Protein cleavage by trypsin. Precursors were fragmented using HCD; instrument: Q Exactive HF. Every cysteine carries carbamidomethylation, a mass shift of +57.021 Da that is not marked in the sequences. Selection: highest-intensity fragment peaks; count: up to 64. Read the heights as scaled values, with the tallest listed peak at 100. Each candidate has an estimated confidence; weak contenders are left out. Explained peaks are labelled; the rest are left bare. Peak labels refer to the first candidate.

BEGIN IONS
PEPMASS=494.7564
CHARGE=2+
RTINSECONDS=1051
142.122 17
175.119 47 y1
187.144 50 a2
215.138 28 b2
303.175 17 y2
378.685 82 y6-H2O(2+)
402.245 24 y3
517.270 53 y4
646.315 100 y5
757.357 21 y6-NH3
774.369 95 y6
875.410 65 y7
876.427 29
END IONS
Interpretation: ITQEDVQR [99%]
Monoisotopic mass: 987.4985 Da
Mass error: -0.3 ppm
Precursor neutral mass: 987.498 Da
Stretches of unproven order: none